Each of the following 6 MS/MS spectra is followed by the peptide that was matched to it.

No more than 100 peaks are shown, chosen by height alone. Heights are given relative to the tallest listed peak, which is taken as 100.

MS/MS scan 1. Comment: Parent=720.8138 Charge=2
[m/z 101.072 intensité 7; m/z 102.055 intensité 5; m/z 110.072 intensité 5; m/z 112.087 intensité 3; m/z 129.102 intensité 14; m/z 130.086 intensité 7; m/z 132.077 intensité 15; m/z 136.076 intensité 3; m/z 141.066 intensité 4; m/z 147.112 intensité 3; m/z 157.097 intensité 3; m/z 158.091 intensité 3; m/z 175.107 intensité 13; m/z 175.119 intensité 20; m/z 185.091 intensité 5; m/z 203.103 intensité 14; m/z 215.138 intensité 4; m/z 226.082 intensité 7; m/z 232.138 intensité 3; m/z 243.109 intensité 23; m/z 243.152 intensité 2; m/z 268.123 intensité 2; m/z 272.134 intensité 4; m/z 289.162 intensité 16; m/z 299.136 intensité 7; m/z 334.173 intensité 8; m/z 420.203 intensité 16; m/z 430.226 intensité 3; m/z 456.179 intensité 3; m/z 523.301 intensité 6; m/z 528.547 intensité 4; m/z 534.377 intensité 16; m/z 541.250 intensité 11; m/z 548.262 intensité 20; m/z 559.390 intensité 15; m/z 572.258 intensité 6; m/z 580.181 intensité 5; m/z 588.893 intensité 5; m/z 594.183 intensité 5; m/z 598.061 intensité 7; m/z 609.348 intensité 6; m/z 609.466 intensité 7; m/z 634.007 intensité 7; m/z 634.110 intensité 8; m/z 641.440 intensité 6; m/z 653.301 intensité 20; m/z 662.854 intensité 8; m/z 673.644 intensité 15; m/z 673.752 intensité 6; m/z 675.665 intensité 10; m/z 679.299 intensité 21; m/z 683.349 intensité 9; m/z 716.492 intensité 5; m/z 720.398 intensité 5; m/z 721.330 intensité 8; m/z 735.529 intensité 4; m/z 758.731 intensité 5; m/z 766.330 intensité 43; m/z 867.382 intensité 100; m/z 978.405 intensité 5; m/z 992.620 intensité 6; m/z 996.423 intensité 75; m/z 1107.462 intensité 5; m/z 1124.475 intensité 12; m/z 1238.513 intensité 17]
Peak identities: {"175.119": "y1 +R", "289.162": "y2 +N", "420.203": "y3 +M", "548.262": "y4 +Q", "679.299": "y5 +M", "766.330": "y6 +S", "867.382": "y7 +T", "996.423": "y8 +E", "1124.475": "y9 +Q", "1238.513": "y10 +N", "203.103": "b2 +TT", "158.091": "y1-NH3", "272.134": "y2-NH3", "978.405": "y8-H2O", "1107.462": "y9-NH3", "185.091": "b2-H2O", "299.136": "b3-H2O", "175.107": "a2", "243.109": "NQ internal", "101.072": "imm(Q)", "102.055": "imm(E)", "112.087": "imm(R-NH3)"}
Best candidate: TTNQETSMQMNR [0.99]
Mods: none
Molecular formula: C54H93N19O23S2

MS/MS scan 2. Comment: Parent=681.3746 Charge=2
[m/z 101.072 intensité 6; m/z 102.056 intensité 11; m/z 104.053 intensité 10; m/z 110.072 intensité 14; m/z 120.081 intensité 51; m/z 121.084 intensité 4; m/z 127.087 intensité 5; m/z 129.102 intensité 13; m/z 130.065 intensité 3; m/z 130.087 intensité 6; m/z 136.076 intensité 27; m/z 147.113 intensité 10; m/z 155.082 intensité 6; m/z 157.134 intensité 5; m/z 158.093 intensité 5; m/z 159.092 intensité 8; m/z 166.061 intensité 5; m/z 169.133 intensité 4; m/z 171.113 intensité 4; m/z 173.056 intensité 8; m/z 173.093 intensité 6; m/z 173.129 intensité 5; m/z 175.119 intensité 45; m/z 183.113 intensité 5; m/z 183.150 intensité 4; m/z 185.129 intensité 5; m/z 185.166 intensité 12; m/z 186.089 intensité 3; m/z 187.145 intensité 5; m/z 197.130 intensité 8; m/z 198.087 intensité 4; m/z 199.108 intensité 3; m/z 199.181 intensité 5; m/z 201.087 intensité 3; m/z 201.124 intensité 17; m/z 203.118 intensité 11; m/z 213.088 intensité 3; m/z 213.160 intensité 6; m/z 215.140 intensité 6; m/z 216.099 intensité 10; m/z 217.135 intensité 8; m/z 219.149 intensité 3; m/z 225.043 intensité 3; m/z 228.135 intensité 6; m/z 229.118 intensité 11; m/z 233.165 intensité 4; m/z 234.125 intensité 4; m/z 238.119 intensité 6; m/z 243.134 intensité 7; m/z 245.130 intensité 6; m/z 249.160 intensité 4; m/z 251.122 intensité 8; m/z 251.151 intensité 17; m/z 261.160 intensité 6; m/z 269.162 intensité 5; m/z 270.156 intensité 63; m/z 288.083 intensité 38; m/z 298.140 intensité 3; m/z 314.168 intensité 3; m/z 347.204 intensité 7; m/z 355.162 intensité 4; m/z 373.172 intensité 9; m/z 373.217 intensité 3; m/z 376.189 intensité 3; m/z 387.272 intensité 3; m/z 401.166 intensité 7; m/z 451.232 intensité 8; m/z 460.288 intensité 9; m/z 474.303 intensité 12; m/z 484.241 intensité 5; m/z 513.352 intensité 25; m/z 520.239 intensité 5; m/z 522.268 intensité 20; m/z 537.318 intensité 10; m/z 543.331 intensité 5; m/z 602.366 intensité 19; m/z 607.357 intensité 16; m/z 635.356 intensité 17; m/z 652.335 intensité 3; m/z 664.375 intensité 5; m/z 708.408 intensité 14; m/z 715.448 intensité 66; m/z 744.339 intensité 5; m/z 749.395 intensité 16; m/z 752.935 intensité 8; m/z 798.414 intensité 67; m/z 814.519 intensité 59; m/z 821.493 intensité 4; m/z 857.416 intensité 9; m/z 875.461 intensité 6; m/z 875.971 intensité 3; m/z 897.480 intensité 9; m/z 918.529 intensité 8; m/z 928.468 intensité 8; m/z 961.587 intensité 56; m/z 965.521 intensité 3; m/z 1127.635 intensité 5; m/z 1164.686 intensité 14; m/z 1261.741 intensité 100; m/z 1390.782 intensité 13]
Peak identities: {"175.119": "y1 +R", "387.272": "y3 +LV", "474.303": "y4 +S", "602.366": "y5 +Q", "715.448": "y6 +L", "814.519": "y7 +V", "961.587": "y8 +F", "173.056": "b2 +GD", "288.083": "b3 +D", "401.166": "b4 +L", "158.093": "y1-NH3", "373.172": "a4", "376.189": "DLF internal", "101.072": "imm(Q)", "120.081": "imm(F)", "121.084": "imm(F) M+1"}
Best candidate: GDDLFVLQSLVR [0.99]
Mods: none
Molecular formula: C61H100N16O19

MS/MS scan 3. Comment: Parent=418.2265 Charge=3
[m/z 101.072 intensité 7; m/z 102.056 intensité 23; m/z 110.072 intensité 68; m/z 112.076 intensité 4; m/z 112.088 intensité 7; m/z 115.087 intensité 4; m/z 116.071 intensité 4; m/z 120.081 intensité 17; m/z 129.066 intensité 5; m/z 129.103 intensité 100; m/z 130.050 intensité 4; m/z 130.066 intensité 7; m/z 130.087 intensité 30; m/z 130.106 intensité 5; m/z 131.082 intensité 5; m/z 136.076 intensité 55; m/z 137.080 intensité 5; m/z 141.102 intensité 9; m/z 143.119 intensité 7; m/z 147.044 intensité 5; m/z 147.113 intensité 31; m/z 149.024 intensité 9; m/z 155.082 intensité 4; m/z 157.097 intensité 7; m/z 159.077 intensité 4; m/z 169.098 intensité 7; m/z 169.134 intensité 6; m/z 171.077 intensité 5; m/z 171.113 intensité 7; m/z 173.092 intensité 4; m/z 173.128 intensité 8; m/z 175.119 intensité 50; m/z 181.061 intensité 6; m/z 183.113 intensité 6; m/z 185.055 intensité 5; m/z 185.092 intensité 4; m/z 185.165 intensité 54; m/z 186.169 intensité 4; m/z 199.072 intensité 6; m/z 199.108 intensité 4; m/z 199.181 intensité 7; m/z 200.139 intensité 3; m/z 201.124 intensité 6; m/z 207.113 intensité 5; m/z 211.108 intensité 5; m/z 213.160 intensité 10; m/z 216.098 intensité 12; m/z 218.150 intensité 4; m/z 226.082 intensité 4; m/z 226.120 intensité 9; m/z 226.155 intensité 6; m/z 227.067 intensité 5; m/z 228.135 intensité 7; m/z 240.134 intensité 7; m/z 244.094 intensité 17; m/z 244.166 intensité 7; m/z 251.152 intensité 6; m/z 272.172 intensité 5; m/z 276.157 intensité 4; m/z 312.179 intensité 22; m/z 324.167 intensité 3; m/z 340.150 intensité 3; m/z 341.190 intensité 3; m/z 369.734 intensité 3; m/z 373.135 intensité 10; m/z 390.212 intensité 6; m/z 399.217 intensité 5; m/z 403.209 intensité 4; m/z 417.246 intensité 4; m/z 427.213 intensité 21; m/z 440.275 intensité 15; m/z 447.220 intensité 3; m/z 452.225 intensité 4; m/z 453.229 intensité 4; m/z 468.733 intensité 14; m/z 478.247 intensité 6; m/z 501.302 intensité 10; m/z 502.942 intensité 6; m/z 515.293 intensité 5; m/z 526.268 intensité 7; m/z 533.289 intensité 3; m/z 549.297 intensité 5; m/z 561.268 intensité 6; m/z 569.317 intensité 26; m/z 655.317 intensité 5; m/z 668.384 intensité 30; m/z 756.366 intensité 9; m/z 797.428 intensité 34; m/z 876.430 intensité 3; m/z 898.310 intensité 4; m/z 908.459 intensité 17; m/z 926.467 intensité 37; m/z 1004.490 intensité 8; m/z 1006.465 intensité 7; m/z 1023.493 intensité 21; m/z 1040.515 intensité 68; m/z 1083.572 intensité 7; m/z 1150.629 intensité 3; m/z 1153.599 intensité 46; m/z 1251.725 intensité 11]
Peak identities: {"175.119": "y1 +R", "312.179": "y2 +H", "440.275": "y3 +K", "569.317": "y4 +E", "668.384": "y5 +V", "797.428": "y6 +E", "399.217": "y6++", "926.467": "y7 +E", "1040.515": "y8 +N", "1153.599": "y9 +L", "213.160": "b2 +VL", "276.157": "y4-H2O++", "390.212": "y6-H2O++", "908.459": "y7-H2O", "1023.493": "y8-NH3", "185.165": "a2", "200.139": "LN-CO internal", "216.098": "NE-CO internal", "226.082": "NE-H2O internal", "228.135": "LN internal", "244.094": "NE internal", "373.135": "NEE internal", "102.056": "imm(E)", "110.072": "imm(H)", "112.088": "imm(R-NH3)", "186.169": "a2 M+1"}
Best candidate: VLNEEVEKHR [0.99]
Mods: none
Molecular formula: C53H89N17O18

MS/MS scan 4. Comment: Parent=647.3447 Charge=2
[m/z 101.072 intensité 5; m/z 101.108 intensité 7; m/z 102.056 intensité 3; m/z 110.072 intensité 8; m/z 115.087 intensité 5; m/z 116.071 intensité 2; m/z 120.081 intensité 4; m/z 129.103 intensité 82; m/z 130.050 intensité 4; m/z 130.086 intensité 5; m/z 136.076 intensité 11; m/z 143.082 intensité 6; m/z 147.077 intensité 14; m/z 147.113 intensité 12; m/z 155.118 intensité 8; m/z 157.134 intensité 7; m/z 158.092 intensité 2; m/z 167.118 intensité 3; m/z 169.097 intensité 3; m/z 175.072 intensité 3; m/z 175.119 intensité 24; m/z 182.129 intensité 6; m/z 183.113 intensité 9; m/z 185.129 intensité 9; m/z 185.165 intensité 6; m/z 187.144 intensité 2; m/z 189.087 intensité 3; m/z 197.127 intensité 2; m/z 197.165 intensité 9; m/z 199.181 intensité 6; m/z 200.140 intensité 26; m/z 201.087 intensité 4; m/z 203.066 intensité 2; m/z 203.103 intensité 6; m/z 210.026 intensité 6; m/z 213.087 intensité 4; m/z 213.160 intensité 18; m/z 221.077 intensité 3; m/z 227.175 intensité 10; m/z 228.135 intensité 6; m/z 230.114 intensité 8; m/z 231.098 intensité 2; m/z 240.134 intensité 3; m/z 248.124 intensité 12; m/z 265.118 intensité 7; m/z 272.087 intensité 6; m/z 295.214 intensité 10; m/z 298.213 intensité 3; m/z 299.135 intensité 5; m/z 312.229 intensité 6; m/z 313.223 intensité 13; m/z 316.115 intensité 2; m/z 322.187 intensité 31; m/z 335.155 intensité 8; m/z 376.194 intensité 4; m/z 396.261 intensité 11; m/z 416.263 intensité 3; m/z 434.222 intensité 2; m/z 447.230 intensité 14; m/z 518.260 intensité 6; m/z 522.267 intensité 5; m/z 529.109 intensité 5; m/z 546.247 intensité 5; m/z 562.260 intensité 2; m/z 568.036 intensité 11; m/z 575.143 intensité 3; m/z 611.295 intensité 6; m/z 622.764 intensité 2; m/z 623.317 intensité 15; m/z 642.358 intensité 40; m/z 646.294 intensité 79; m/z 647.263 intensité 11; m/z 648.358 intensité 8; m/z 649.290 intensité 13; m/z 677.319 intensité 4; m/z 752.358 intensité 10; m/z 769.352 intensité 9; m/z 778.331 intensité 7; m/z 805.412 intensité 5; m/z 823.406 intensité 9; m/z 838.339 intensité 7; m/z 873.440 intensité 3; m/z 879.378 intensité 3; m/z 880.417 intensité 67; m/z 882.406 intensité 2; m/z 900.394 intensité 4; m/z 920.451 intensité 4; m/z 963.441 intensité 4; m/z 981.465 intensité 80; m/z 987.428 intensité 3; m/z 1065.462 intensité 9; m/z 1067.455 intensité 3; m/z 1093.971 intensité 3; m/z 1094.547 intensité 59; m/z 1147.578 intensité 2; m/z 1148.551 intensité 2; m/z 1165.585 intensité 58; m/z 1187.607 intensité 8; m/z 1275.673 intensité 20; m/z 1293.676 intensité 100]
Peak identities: {"175.119": "y1 +R", "322.187": "y2 +F", "522.267": "y4 +AE", "623.317": "y5 +T", "752.358": "y6 +E", "880.417": "y8 +GA", "981.465": "y9 +T", "1094.547": "y10 +L", "1165.585": "y11 +A", "200.140": "b2 +KA", "313.223": "b3 +L", "158.092": "y1-NH3", "1147.578": "y11-H2O", "1148.551": "y11-NH3", "182.129": "b2-H2O", "183.113": "b2-NH3", "295.214": "b3-H2O", "396.261": "b4-H2O", "101.108": "a1", "1293.676": "prec", "157.134": "AL-CO internal", "185.129": "AL internal", "201.087": "AE internal", "203.103": "ET-CO internal", "213.087": "ET-H2O internal", "230.114": "TGA internal", "231.098": "ET internal", "102.056": "imm(E)", "120.081": "imm(F)"}
Best candidate: KALTGAETAEFR [0.99]
Mods: none
Molecular formula: C56H92N16O19

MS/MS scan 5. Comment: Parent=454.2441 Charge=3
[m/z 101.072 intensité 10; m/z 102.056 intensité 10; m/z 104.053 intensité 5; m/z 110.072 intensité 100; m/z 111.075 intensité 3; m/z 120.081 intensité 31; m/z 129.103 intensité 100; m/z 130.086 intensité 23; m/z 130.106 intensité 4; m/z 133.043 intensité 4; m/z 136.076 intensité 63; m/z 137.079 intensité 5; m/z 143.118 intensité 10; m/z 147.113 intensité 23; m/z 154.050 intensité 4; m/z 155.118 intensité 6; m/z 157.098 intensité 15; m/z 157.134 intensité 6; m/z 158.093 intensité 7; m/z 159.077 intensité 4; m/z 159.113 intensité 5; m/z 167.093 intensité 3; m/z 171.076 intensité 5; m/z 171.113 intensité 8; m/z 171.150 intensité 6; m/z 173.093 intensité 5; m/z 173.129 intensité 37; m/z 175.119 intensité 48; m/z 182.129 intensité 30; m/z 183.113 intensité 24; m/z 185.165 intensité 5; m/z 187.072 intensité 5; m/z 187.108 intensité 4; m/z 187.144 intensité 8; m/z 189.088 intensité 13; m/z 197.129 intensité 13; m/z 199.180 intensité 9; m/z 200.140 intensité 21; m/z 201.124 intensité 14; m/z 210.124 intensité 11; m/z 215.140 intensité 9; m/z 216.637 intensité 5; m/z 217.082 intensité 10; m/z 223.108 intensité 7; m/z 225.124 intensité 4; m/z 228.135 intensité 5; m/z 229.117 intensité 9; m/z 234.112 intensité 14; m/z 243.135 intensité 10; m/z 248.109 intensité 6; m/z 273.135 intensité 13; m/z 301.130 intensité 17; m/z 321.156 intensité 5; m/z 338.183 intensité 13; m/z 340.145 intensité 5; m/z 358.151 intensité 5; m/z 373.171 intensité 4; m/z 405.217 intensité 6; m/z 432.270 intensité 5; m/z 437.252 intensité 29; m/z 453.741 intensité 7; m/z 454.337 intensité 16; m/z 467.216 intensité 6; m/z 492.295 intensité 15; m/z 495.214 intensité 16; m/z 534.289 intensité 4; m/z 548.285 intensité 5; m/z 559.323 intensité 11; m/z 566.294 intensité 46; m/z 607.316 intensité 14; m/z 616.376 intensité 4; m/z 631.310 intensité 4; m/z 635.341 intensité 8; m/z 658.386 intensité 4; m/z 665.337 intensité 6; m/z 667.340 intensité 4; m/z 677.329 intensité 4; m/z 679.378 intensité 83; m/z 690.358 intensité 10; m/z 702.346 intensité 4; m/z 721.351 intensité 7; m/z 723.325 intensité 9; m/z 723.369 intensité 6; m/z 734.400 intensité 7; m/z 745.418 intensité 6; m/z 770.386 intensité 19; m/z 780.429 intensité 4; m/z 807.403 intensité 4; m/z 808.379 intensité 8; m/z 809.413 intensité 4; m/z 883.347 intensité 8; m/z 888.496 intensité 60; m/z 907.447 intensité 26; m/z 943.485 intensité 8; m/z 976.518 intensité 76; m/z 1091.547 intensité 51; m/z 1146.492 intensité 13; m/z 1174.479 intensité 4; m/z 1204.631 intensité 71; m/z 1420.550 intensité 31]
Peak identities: {"175.119": "y1 +R", "432.270": "y3 +TR", "216.637": "y3++", "976.518": "y9", "1091.547": "y10 +D", "1204.631": "y11 +L", "157.098": "b2 +GV", "158.093": "y1-NH3", "129.103": "a2", "373.171": "LDSG internal", "130.106": "a2 M+1"}
Best candidate: GVLDSGIATDTRR [0.90]
Mods: none
Molecular formula: C55H97N19O21

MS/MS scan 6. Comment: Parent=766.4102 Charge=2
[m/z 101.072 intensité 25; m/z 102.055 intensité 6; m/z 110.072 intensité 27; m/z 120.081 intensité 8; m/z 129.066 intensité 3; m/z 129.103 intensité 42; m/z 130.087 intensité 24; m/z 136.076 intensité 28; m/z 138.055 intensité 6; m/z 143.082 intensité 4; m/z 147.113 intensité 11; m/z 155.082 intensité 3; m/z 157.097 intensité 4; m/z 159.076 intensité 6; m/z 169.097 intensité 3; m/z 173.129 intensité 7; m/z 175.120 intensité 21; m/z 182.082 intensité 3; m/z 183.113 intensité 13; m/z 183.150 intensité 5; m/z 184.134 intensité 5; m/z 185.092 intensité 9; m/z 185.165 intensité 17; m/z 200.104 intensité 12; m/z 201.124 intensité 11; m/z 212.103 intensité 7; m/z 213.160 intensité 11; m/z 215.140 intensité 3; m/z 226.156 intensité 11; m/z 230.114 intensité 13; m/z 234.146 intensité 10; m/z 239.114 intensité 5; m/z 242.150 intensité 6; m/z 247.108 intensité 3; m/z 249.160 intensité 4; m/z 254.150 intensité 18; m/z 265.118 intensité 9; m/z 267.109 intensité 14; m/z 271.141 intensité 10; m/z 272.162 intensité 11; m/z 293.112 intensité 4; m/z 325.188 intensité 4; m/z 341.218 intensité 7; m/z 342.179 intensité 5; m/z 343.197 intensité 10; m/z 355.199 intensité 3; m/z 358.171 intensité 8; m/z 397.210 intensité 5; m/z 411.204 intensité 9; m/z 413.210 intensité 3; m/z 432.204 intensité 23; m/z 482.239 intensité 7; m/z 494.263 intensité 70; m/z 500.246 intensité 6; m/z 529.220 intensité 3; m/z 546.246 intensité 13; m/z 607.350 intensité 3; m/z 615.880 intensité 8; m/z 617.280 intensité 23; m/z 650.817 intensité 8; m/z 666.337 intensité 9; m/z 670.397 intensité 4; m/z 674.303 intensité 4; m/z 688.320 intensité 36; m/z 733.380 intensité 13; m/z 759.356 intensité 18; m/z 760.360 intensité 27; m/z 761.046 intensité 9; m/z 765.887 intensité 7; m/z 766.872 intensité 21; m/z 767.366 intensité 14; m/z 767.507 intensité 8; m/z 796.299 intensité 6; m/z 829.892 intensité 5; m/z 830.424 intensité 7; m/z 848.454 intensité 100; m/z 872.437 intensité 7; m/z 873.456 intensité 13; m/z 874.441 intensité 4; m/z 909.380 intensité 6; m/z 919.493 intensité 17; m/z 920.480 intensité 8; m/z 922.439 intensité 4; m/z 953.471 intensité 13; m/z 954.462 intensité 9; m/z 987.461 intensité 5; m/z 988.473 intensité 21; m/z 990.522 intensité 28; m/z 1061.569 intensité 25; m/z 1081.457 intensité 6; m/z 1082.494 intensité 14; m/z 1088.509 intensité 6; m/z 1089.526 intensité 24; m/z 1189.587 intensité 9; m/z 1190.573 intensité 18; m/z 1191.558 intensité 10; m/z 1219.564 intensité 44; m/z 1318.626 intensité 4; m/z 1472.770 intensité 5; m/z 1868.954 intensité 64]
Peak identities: {"147.113": "y1 +K", "234.146": "y2 +S", "397.210": "y3 +Y", "494.263": "y4 +P", "607.350": "y5 +L", "848.454": "y8 +PGS", "919.493": "y9 +A", "990.522": "y10 +A", "1061.569": "y11 +A", "201.124": "b2 +IS", "272.162": "b3 +A", "343.197": "b4 +A", "129.103": "y1-H2O", "130.087": "y1-NH3", "183.113": "b2-H2O", "254.150": "b3-H2O", "325.188": "b4-H2O", "173.129": "a2", "212.103": "SAA-H2O internal", "230.114": "SAA internal", "271.141": "AAQ internal", "342.179": "AAQA internal", "355.199": "PGSL internal", "358.171": "SAAQ internal", "101.072": "imm(Q)", "136.076": "imm(Y)"}
Best candidate: ISAAQAAAPGSLPYSK [0.99]
Mods: none
Molecular formula: C68H110N18O22

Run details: Taxonomy: Trypanosoma brucei. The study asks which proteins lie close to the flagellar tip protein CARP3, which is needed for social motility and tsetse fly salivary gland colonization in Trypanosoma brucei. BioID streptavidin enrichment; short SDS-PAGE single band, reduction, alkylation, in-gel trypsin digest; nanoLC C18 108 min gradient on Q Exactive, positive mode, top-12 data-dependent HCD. Digested with trypsin. Note that the instrument was Q Exactive. Fragment peaks have been charge-reduced to 1+ wherever their charge could be determined.